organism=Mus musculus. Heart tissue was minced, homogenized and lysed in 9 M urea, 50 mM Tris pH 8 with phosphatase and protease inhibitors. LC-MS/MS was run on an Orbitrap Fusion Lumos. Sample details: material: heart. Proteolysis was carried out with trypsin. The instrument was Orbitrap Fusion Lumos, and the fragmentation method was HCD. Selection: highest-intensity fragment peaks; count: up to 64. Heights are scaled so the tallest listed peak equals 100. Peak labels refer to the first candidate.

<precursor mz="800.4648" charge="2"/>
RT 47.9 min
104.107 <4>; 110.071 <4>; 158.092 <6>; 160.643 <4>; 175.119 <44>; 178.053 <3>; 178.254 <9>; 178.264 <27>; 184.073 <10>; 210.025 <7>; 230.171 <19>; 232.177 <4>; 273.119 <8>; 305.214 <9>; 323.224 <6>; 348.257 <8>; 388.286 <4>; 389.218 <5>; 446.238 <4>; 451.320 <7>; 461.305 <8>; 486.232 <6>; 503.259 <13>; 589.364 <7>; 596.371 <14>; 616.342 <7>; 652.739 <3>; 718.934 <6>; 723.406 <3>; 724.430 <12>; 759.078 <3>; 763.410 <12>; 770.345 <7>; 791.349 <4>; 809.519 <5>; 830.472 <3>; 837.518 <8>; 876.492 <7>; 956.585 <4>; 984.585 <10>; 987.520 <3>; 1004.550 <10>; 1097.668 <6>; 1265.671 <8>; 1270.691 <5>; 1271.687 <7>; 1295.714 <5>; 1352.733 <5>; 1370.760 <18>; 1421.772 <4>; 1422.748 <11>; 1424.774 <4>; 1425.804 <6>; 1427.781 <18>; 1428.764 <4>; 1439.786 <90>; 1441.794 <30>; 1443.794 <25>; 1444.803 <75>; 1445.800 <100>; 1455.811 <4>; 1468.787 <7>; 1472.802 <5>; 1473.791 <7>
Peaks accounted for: y1 at 175.119, y3 at 389.218, y4 at 446.238, y5 at 503.259, y6 at 616.342, y7 at 763.410, y8 at 876.492, y9 at 1004.550, y10 2+ at 718.934, b2 at 596.371, b3 at 724.430, b4 at 837.518, b5 at 984.585, b6 at 1097.668, b10 at 1425.804, y1-NH3 at 158.092, y2-NH3 at 273.119, y5-NH3 at 486.232, y9-NH3 at 987.520, a4 at 809.519, a5 at 956.585, whole tag at 305.214
Peptide: YK(tmtpro)QIFLGGVDR
Est. probability: 0.99
Elemental formula: C68[13C]7H119N17[15N]2O19; Theoretical neutral mass: 1598.9105 Da; Protein match: ADP/ATP translocase 1 (Slc25a4, P48962); Residues: 95-105; Observed mass: 1598.915 Da; Order taken from the database: V9-D10